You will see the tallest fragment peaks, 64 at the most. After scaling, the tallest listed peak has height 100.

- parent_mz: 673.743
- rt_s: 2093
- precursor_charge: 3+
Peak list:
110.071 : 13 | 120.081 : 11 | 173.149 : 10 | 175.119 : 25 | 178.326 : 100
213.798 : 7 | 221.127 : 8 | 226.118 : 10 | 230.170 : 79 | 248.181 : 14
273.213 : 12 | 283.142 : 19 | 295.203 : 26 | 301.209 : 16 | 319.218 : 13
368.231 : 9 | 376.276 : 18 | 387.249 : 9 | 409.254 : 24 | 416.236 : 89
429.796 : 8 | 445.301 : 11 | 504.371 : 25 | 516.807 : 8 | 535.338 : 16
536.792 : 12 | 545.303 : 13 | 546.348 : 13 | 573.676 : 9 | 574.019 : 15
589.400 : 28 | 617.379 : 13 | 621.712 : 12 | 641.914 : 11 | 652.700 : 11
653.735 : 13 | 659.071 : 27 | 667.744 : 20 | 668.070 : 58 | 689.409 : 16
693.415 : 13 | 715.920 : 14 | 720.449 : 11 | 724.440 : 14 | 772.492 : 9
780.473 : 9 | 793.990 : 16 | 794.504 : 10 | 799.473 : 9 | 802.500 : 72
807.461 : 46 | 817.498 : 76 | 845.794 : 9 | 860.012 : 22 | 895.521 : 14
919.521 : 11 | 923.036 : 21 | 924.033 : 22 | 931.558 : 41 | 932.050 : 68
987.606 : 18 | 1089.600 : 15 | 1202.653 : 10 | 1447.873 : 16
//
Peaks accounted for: 175.119 (y(1)); 230.170 (whole tag); 273.213 (a(1)); 295.203 (y(3)^2+); 301.209 (b(1)); 387.249 (b(3)^2+); 416.236 (b(2)); 516.807 (y(7)^2+); 535.338 (y(10)^3+); 573.676 (y(11)^3+); 589.400 (y(3)); 667.744 (precursor-H2O^3+); 668.070 (precursor-NH3^3+); 715.920 (b(9)^2+); 793.990 (y(10)-NH3^2+); 802.500 (y(10)^2+); 860.012 (y(11)^2+); 919.521 (y(6))
Peptide call: [TMT6plex]-AN[Deamidated]K[TMT6plex]ITITNDK[TMT6plex]GR
Confidence in the match: 0.99
Not ruled out: none found
Mods: a TMT 6/10/11-plex tag on the N-terminus, deamidation on N2, a TMT 6/10/11-plex tag on K3 and a TMT 6/10/11-plex tag on K10
Elemental formula: C79[13C]12H158N21[15N]3O26
Explained intensity: 37%
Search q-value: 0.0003
Measured neutral mass: 2018.207 Da

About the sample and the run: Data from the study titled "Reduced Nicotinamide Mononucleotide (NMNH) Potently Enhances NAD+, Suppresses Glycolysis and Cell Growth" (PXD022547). Sampled organism(s): Homo sapiens. Sample details: material: cultured cells. Digestion protease: trypsin. Instrument and fragmentation method: Orbitrap Fusion Lumos, HCD.